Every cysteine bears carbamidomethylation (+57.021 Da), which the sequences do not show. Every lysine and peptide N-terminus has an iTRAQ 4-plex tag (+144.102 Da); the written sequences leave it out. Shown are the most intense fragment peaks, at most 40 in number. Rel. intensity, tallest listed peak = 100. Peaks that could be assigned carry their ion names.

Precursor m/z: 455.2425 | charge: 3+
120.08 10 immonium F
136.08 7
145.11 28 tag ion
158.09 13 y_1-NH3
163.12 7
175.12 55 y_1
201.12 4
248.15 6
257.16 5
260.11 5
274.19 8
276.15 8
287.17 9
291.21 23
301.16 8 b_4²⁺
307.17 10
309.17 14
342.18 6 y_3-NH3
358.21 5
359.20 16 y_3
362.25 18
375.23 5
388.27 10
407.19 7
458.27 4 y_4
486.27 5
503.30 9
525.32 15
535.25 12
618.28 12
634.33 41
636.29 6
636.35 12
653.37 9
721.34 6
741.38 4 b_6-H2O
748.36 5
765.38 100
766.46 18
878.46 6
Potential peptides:
#1 RGNEASFVPSR	0.90
Modifications: only the fixed ones
Formula: C55[13C]3H94N19[15N]O18
Mass error: -5.1 ppm
Intensity explained: 26%
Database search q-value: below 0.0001
Taxon: Mus musculus
Order not fixed by the main ion series: R1-E4, A5-F7, P9-S10

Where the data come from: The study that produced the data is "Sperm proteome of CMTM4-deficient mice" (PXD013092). The sample was obtained from Mus musculus. Sample details: material: sperm; itraq mix: Cmtm4 knockout and wild type. Enzyme used for proteolysis: trypsin. The mass spectrometer used for acquisition was Q Exactive.